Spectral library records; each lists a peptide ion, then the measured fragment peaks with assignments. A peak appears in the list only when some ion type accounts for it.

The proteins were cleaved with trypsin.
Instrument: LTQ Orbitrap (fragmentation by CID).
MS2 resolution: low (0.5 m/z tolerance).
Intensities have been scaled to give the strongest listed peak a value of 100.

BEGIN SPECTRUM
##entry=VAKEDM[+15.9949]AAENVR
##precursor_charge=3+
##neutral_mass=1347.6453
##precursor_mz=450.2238
170.84 | 9 = b2
294.68 | 10 = y5²⁺
330.18 | 9 = y6²⁺
345.44 | 26 = b6²⁺
380.95 | 54 = b7²⁺
388.31 | 31 = y3
416.49 | 52 = b8²⁺
481.13 | 7 = b9²⁺
516.79 | 33 = y4 or y9-H2O²⁺
538.10 | 10 = b10²⁺
587.98 | 38 = y5
589.83 | 100 = y10²⁺
625.37 | 90 = y11²⁺
690.16 | 26 = b6
760.99 | 33 = b7
END SPECTRUM
ID confidence: 0.99

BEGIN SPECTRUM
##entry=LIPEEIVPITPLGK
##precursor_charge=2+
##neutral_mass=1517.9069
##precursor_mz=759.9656
589.23 | 3 = y11-H2O²⁺
628.28 | 3 = y6
646.81 | 100 = y12²⁺
725.24 | 26 = y7
794.11 | 27 = b7
824.36 | 8 = y8
1004.30 | 3 = b9
1066.51 | 2 = y10
END SPECTRUM
ID confidence: 0.99